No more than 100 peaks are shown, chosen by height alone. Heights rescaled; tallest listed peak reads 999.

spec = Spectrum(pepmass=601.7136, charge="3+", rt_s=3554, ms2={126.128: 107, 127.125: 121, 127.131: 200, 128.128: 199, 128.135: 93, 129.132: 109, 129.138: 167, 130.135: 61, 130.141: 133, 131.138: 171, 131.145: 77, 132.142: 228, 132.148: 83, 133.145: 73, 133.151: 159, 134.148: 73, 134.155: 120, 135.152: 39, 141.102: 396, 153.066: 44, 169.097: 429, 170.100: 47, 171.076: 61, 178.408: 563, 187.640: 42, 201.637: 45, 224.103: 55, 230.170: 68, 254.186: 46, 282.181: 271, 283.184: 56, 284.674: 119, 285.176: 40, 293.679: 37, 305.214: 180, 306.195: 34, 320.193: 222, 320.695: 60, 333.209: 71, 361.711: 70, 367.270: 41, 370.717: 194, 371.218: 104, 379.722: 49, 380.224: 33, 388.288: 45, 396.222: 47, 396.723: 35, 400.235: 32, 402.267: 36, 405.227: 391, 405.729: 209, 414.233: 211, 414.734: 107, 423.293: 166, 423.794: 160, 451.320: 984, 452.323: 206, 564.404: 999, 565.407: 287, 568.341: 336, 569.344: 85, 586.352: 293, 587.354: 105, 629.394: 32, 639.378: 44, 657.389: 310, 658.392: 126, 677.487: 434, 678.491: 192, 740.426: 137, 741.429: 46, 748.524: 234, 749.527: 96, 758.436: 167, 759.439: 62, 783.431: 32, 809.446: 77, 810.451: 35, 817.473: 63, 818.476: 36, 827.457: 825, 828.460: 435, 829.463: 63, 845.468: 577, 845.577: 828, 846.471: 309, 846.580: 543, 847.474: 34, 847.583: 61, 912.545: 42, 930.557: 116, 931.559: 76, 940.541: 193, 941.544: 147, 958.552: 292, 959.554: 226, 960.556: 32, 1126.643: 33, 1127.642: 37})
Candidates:
- [TMTpro]-PPSATSIPAILK[TMTpro] | 99%
Mods: a TMTpro tag on the N-terminus and a TMTpro tag on K12
Formula: C71[13C]14H145N15[15N]4O22
Monoisotopic mass: 1802.1163 Da
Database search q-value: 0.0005
Protein match: Pre-mRNA-processing factor 19 (PRPF19, Q9UMS4)
Location: 65-76
Protein's organism: Homo sapiens
Identified fragments: y2 = 564.40, y1 = 451.32, y5 = 845.58, b6-H2O = 827.46, b6 = 845.47, y5 iso1 = 846.58, b6-H2O iso1 = 828.46, y3 = 677.49, internal PA = 169.10, internal PA-CO = 141.10, b3-H2O = 568.34, b4 = 657.39, b6 iso1 = 846.47, b3 = 586.35, b7 = 958.55, y2 iso1 = 565.41, internal IPA = 282.18, y4 = 748.52, tag reporter = 132.14, b7 iso1 = 959.55, y1 iso1 = 452.32, tag reporter = 127.13, tag reporter = 128.13, b7-H2O = 940.54, y3 iso1 = 678.49, whole tag = 305.21, tag reporter = 131.14, b5 = 758.44, tag reporter = 129.14, y5++ = 423.29, y5++ iso1 = 423.79, tag reporter = 133.15, b7-H2O iso1 = 941.54, b5-H2O = 740.43, tag reporter = 130.14, b4 iso1 = 658.39, tag reporter = 127.13, tag reporter = 134.16, a7 = 930.56, tag reporter = 129.13, tag reporter = 126.13, b3 iso1 = 587.35, y4 iso1 = 749.53, tag reporter = 128.14, b3-H2O iso1 = 569.34, tag reporter = 132.15, tag reporter = 131.15, a7 iso1 = 931.56, tag reporter = 134.15, tag reporter = 133.15, a6 = 817.47, b6-H2O iso2 = 829.46, b5 iso1 = 759.44, tag reporter = 130.14, y5 iso2 = 847.58, internal IPA iso1 = 283.18, internal PA iso1 = 170.10, b5-H2O iso1 = 741.43, b4-H2O = 639.38, tag reporter = 135.15, b9 iso1 = 1127.64, a6 iso1 = 818.48, b1 = 402.27, b6 iso2 = 847.47, b9 = 1126.64, b7 iso2 = 960.56, a4 = 629.39

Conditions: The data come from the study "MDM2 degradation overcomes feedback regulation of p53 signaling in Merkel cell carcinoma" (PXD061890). The sample derives from Homo sapiens. The protease used was trypsin. Which instrument and fragmentation? Orbitrap Fusion Lumos and HCD.